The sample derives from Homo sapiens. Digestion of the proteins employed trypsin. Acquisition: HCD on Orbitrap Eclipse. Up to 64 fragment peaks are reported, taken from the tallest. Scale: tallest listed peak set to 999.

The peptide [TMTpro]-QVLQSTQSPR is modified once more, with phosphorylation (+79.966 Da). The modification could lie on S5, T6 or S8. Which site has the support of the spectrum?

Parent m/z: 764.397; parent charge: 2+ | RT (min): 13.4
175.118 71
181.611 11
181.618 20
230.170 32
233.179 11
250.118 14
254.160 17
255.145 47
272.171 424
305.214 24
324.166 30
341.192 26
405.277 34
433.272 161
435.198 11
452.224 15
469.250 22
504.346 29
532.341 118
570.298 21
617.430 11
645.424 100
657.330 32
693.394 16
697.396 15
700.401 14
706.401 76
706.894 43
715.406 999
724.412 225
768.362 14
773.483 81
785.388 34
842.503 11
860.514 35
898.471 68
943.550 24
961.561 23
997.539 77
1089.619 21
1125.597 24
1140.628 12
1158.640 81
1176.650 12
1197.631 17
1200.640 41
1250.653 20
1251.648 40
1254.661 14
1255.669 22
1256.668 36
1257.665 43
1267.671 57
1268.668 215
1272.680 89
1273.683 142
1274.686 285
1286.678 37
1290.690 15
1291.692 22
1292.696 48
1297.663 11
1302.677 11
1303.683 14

The peptide is [TMTpro]-QVLQSTQS[Phospho]PR, with the modification on S8. With the modification on S8 there is a fit to b6 at 961.561 and b7 at 1089.619; with it on T6 there is not. The ion evidence from b5 at 860.514, b6 at 961.561 and b7 at 1089.619 matches a modified S8 and not a modification on S5.

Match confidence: high, 99%
Identified fragments:
| m/z | ion |
|---|---|
| 175.118 | y1 |
| 272.171 | y2 |
| 433.272 | b1 |
| 532.341 | b2 |
| 645.424 | b3 |
| 773.483 | b4 |
| 860.514 | b5 |
| 961.561 | b6 |
| 1089.619 | b7 |
| 254.160 | y2-H2O |
| 255.145 | y2-NH3 |
| 341.192 | y3-H3PO4 |
| 469.250 | y4-H3PO4 |
| 570.298 | y5-H3PO4 |
| 657.330 | y6-H3PO4 |
| 785.388 | y7-H3PO4 |
| 898.471 | y8-H3PO4 |
| 997.539 | y9-H3PO4 |
| 842.503 | b5-H2O |
| 943.550 | b6-H2O |
| 1158.640 | b8-H3PO4 |
| 405.277 | a1 |
| 504.346 | a2 |
| 617.430 | a3 |
| 715.406 | prec-H3PO4++ |
| 305.214 | whole tag |